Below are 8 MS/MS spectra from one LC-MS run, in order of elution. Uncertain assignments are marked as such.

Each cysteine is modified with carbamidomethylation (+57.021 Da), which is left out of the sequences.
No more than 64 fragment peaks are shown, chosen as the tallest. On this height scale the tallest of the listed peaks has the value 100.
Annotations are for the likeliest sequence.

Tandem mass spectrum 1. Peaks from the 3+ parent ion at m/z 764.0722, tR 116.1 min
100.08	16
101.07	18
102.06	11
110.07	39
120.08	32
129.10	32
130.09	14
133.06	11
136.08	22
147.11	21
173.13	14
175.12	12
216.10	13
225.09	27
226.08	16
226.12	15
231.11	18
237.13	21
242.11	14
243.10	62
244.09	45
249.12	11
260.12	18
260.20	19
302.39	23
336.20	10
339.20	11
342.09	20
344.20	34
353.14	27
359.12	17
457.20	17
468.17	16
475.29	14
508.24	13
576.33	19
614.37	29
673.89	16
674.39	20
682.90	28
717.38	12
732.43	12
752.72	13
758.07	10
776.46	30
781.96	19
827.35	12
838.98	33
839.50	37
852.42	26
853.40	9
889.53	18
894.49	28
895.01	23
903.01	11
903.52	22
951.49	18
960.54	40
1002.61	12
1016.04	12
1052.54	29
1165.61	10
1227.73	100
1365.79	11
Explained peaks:
- y1, 147.11
- y2, 260.20
- y4, 475.29
- y5, 576.33
- y7, 776.46
- y8, 889.53
- y9, 1002.61
- y11, 1227.73
- y11^2, 614.37
- y12^2, 682.90
- y13^2, 732.43
- y14^2, 781.96
- y15^2, 838.98
- y16^2, 903.01
- y17^2, 960.54
- b2, 243.10
- b7, 827.35
- y1-H2O, 129.10
- y1-NH3, 130.09
- y6-H2O^2, 336.20
- y12-H2O^2, 673.89
- y16-NH3^2, 894.49
- b2-H2O, 225.09
- b3-H2O, 353.14
- b4-H2O, 468.17
- a1, 100.08
- p-H2O^3, 758.07
- int SQ, 216.10
- int PQ, 226.12
- int VH, 237.13
- int DQ, 244.09
- int PQL, 339.20
- int DQD, 359.12
- int DQNV, 457.20
- immonium Q, 101.07
- immonium H, 110.07
- y12-H2O^2 M+1, 674.39
- y15^2 M+1, 839.50
- y16^2 M+1, 903.52
Proposed sequence: (+27.99)-VDQDQNVVHPQLLSLTSQLK
Reliability: likely, 75%
Other possibilities: none

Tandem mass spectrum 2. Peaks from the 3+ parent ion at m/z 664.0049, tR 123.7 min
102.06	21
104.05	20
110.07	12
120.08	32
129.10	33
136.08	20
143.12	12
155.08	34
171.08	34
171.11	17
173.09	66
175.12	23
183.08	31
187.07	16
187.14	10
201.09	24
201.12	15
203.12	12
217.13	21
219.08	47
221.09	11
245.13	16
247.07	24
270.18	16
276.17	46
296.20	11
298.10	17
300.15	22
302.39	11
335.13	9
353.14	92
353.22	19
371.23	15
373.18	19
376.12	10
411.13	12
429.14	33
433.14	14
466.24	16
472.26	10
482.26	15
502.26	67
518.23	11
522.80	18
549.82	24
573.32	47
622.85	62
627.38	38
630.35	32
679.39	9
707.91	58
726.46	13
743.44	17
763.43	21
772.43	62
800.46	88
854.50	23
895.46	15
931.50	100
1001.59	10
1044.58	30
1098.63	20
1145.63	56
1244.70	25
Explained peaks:
- y1, 175.12
- y2, 276.17
- y4, 502.26
- y5, 630.35
- y6, 743.44
- y7, 800.46
- y8, 931.50
- y9, 1044.58
- y9^2, 522.80
- y10, 1145.63
- y10^2, 573.32
- y11, 1244.70
- y11^2, 622.85
- y12^2, 679.39
- y13^2, 707.91
- y14^2, 772.43
- y16^2, 895.46
- b2, 201.09
- y14-H2O^2, 763.43
- b2-H2O, 183.08
- b3-H2O, 298.10
- b4-H2O, 429.14
- a1, 102.06
- a2, 173.09
- int GI-CO, 143.12
- int GI, 171.11
- int AN(+0.98), 187.07
- int VT, 201.12
- int IM-CO, 217.13
- int N(+0.98)M-CO, 219.08
- int IM, 245.13
- int N(+0.98)M, 247.07
- int GIV, 270.18
- int EGI, 300.15
- int GIVT, 371.23
- int N(+0.98)ME, 376.12
- int N(+0.98)MEG, 433.14
- immonium M, 104.05
Proposed sequence: EAN(+0.98)MEGIVTIMGLKPETR
Reliability: possible, 40%
Other possibilities: none

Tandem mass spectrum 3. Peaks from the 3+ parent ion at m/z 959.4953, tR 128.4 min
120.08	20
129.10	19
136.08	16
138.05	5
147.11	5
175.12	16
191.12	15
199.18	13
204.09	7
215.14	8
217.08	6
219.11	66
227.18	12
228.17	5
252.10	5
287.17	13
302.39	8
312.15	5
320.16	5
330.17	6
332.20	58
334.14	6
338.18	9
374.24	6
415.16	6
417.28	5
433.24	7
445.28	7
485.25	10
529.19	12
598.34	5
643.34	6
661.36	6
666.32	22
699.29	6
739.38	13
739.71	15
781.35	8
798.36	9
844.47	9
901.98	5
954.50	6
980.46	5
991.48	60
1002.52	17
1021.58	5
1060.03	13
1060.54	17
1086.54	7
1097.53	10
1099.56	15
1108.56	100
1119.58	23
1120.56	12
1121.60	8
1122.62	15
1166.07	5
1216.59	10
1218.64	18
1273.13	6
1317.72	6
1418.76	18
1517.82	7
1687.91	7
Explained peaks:
- y1, 175.12
- y5, 666.32
- y6, 781.35
- y8, 991.48
- y9, 1119.58
- y10, 1218.64
- y11, 1317.72
- y12, 1418.76
- y13, 1517.82
- y15, 1687.91
- y15^2, 844.47
- y16^2, 901.98
- y18^2, 1002.52
- y19^2, 1060.03
- y20^2, 1108.56
- y21^2, 1166.07
- y22^2, 1216.59
- y23^2, 1273.13
- b2, 219.11
- b3, 332.20
- b4, 445.28
- b6, 661.36
- y20-H2O^2, 1099.56
- b6-H2O, 643.34
- a2, 191.12
- a4, 417.28
- int IL-CO, 199.18
- int LT, 215.14
- int TD, 217.08
- int IL, 227.18
- int VK, 228.17
- int LTD-H2O, 312.15
- int LTD, 330.17
- int PN(+0.98)SND, 529.19
- immonium F, 120.08
- y19^2 M+1, 1060.54
Proposed sequence: FAILTDPN(+0.98)SNDGLVTVVKPIDFETNR
Reliability: probable, 90%
Other possibilities: FAILTDPNSN(+0.98)DGLVTVVKPIDFETNR (unlikely, 10%)
Mods: deamidation on N8
Formula: C128H202N32O43
Calculated monoisotopic mass: 2875.4604 Da
Intensity explained: 72%
Bonds covered: 18 of 25

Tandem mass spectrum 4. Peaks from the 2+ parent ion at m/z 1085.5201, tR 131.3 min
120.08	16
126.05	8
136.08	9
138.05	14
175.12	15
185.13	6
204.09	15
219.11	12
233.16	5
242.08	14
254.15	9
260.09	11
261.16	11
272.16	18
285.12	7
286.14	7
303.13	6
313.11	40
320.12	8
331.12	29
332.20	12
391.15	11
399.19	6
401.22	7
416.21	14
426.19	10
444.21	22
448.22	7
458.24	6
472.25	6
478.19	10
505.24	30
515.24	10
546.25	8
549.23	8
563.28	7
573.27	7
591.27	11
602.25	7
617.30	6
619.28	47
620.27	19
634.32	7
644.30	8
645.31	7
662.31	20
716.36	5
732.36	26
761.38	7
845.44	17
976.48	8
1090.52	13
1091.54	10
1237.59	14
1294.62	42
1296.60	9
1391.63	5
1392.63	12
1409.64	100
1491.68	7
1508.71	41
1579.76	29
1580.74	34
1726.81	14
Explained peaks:
- y1, 175.12
- y4, 448.22
- y5, 505.24
- y6, 619.28
- y7, 732.36
- y8, 845.44
- y9, 976.48
- y10, 1090.52
- y11, 1237.59
- y12, 1294.62
- y13, 1409.64
- y14, 1508.71
- y15, 1579.76
- y16, 1726.81
- b3, 260.09
- b4, 331.12
- b5, 444.21
- b6, 591.27
- b7, 662.31
- b8, 761.38
- y6-NH3, 602.25
- y13-H2O, 1391.63
- y13-NH3, 1392.63
- y14-NH3, 1491.68
- b3-H2O, 242.08
- b4-H2O, 313.11
- b5-H2O, 426.19
- b6-H2O, 573.27
- b7-H2O, 644.30
- a4, 303.13
- a5, 416.21
- a6, 563.28
- a7, 634.32
- int AL, 185.13
- int FA, 219.11
- int LF-CO, 233.16
- int SAL-H2O, 254.15
- int LF, 261.16
- int SAL, 272.16
- int AVN(+0.98), 286.14
- int N(+0.98)GF, 320.12
- int ALF, 332.20
- int NMLI, 472.25
- immonium F, 120.08
- y10 M+1, 1091.54
- y15 M+1, 1580.74
Proposed sequence: GDSALFAVN(+0.98)GFNMLINGGSER
Reliability: possible, 40%
Other possibilities: none

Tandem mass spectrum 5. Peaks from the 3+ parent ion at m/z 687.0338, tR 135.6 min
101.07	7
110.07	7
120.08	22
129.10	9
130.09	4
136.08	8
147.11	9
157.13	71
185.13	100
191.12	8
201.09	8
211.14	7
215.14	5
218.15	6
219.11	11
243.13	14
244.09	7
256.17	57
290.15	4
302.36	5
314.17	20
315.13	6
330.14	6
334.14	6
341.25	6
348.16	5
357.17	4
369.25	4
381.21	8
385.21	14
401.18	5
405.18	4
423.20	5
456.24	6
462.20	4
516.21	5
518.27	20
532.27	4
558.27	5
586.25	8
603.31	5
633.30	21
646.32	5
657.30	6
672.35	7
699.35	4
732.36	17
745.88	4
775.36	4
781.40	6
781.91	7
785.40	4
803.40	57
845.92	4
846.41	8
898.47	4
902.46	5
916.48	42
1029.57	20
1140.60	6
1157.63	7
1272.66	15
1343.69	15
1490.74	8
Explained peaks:
- y1, 147.11
- y2, 218.15
- y3, 381.21
- y4, 518.27
- y5, 633.30
- y6, 732.36
- y7, 803.40
- y8, 916.48
- y9, 1029.57
- y10, 1157.63
- y11, 1272.66
- y12, 1343.69
- y12^2, 672.35
- y13, 1490.74
- y13^2, 745.88
- y14^2, 781.40
- y15^2, 845.92
- b2, 185.13
- b3, 256.17
- b4, 369.25
- b9, 902.46
- y1-H2O, 129.10
- y1-NH3, 130.09
- y7-H2O, 785.40
- y8-H2O, 898.47
- y10-NH3, 1140.60
- a2, 157.13
- a4, 341.25
- int AF-CO, 191.12
- int Q(+0.98)A, 201.09
- int LQ(+0.98)-CO, 215.14
- int AF, 219.11
- int LQ(+0.98), 243.13
- int DQ, 244.09
- int AFA, 290.15
- int ALQ(+0.98), 314.17
- int ADQ, 315.13
- int FAD, 334.14
- int Q(+0.98)AF, 348.16
- int DQL, 357.17
- int AALQ(+0.98), 385.21
- int AFAD, 405.18
- int AVDH, 423.20
- int FADQ, 462.20
- immonium Q, 101.07
- immonium H, 110.07
- immonium F, 120.08
- immonium Y, 136.08
- y14^2 M+1, 781.91
- y15^2 M+1, 846.41
Proposed sequence: IAALQ(+0.98)AFADQLIAVDHYAK
Reliability: confident, 98%
Other possibilities: none
Mods: deamidation on Q5
Formula: C95H147N23O28
Calculated monoisotopic mass: 2058.0786 Da
Intensity explained: 91%
Bonds covered: 17 of 18

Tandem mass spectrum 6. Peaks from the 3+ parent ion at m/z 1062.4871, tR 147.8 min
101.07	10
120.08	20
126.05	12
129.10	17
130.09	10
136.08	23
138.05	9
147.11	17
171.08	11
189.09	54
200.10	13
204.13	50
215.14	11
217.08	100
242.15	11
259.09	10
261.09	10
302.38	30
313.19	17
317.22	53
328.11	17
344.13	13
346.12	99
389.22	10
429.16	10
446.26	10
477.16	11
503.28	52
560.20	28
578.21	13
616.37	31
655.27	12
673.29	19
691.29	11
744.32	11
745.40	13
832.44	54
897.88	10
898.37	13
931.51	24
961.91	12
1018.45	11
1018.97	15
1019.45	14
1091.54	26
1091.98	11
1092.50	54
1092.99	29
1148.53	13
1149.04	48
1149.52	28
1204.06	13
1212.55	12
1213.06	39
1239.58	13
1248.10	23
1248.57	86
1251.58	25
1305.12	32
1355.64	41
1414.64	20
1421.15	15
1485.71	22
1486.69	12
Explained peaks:
- y1, 147.11
- y2, 204.13
- y3, 317.22
- y4, 446.26
- y5, 503.28
- y6, 616.37
- y7, 745.40
- y8, 832.44
- y9, 931.51
- y10, 1091.54
- y11, 1251.58
- y12, 1414.64
- y16^2, 897.88
- y17^2, 961.91
- y18^2, 1018.45
- y19^2, 1091.98
- y20^2, 1148.53
- y21^2, 1212.55
- y22^2, 1248.10
- b2, 217.08
- b3, 346.12
- b4, 477.16
- b5, 578.21
- b6, 691.29
- y1-H2O, 129.10
- y1-NH3, 130.09
- y21-NH3^2, 1204.06
- y22-NH3^2, 1239.58
- b3-H2O, 328.11
- b5-H2O, 560.20
- b6-H2O, 673.29
- b7-H2O, 744.32
- a2, 189.09
- int AQ, 200.10
- int TL, 215.14
- int QL, 242.15
- int EE, 259.09
- int EM, 261.09
- int LAQ, 313.19
- int QLF, 389.22
- immonium Q, 101.07
- immonium F, 120.08
- immonium Y, 136.08
- y16^2 M+1, 898.37
- y18^2 M+1, 1018.97
- y18^2 M+2, 1019.45
Proposed sequence: SEEMTLAQLFLQSEAAYCCVSELGELGK + a sodium ion in place of a proton (+21.982 Da) (site open)
Reliability: probable, 90%
Other possibilities: none

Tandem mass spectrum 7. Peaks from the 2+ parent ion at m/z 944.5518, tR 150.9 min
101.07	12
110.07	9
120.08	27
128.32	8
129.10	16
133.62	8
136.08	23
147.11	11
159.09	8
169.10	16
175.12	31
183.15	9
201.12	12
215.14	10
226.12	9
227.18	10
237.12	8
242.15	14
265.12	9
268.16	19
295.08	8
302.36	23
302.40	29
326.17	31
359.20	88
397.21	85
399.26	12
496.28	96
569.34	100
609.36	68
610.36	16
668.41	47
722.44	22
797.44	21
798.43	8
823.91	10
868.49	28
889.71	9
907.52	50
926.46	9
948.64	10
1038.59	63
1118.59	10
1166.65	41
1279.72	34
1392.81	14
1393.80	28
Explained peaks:
- y1, 175.12
- y3, 359.20
- y5, 569.34
- y6, 668.41
- y7, 797.44
- y8, 868.49
- y10, 1038.59
- y11, 1166.65
- y12, 1279.72
- y13, 1392.81
- b3, 326.17
- b4, 397.21
- b5, 496.28
- b6, 609.36
- b7, 722.44
- b9, 907.52
- a2, 201.12
- int PA, 169.10
- int LL, 227.18
- int LQ, 242.15
- int PAV, 268.16
- immonium Q, 101.07
- b6 M+1, 610.36
- y7 M+1, 798.43
Proposed sequence: (+27.99)-LSPAVLLQGLAEVPIPSR
Reliability: probable, 85%
Other possibilities: none
Mods: formylation on the N-terminus
Formula: C86H146N22O25
Calculated monoisotopic mass: 1887.0829 Da
Intensity explained: 75%
Bonds covered: 13 of 17

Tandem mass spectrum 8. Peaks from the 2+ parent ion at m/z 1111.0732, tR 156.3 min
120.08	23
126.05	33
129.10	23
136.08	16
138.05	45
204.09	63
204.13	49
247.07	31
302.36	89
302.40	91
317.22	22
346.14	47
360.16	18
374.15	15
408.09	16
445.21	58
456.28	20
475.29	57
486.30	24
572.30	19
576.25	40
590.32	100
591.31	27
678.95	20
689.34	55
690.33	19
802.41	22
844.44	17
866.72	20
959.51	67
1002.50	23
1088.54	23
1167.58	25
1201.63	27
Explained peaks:
- y2, 204.13
- y3, 317.22
- y5, 475.29
- y6, 590.32
- y10, 959.51
- y11, 1088.54
- y12, 1201.63
- b2, 247.07
- b3, 346.14
- b4, 445.21
- b5, 576.25
- b6, 689.34
- b7, 802.41
- y1-H2O, 129.10
- y6-H2O, 572.30
- y6 M+1, 591.31
Proposed sequence: DMVVMLLSMLEGNVVN(+0.98)GTIGK
Reliability: probable, 90%
Other possibilities: none
Mods: deamidation on N16
Formula: C95H165N23O31S3
Calculated monoisotopic mass: 2220.1204 Da
Intensity explained: 54%
Bonds covered: 13 of 20

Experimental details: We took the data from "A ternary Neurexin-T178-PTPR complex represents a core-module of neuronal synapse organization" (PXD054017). Species in the dataset: Mus musculus and Rattus norvegicus. Multi-epitope affinity purifications with many antibodies against synaptic proteins, using solubilized mouse brain membranes, were analysed by label-free MS to map trans-synaptic protein networks; IgG and target-knockout APs serve as negative controls. Knockdown of the tetraspanin T178B in cultured neurons tested its role in the Neurexin-T178-PTPR core module. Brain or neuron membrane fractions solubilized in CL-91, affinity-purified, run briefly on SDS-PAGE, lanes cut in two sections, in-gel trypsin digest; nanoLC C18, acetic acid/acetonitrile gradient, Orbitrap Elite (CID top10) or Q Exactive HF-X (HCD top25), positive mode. Experimental condition: material: brain membrane fraction; treatment: none (input membranes); method: Q Exactive HF-X, HCD top25. The peptides result from digestion with trypsin. How were the ions fragmented? By HCD.